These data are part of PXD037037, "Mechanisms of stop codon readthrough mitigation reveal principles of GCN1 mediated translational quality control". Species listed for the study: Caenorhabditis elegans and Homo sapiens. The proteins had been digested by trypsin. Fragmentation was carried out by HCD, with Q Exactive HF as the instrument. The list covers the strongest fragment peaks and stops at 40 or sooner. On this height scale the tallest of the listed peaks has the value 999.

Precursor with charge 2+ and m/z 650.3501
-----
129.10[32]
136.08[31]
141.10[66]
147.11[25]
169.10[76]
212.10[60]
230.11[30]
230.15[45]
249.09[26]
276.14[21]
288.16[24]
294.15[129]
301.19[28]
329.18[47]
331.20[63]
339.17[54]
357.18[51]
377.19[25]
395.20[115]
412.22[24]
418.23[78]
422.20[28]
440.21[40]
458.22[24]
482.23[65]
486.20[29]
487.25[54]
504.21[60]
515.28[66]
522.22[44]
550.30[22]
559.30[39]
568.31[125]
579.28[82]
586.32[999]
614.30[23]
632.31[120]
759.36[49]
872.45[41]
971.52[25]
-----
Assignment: GTAVVLGNTPAGDK
Conf.: 0.90
PTMs: none
Calculated mass: 1298.6830 Da
Error: +2.0 ppm
Matched intensity: 13%
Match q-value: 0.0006
Species: Caenorhabditis elegans
Neutral mass: 1298.686 Da
Order not shown by the fragments: G1-A3, G7-T9, P10-D13
Fragment matches:
-----
129.10[32] y(1)-H2O+
136.08[31] ?
141.10[66] ?
147.11[25] y(1)+
169.10[76] ?
212.10[60] b(3)-H2O+
230.11[30] b(3)+
230.15[45] ?
249.09[26] ?
276.14[21] ?
288.16[24] ?
294.15[129] ?
301.19[28] a(4)+
329.18[47] b(4)+
331.20[63] ?
339.17[54] ?
357.18[51] ?
377.19[25] ?
395.20[115] ?
412.22[24] ?
418.23[78] ?
422.20[28] ?
440.21[40] ?
458.22[24] ?
482.23[65] ?
486.20[29] ?
487.25[54] y(5)+
504.21[60] ?
515.28[66] ?
522.22[44] ?
550.30[22] ?
559.30[39] ?
568.31[125] ?
579.28[82] ?
586.32[999] ?
614.30[23] ?
632.31[120] ?
759.36[49] y(8)+
872.45[41] y(9)+
971.52[25] y(10)+
-----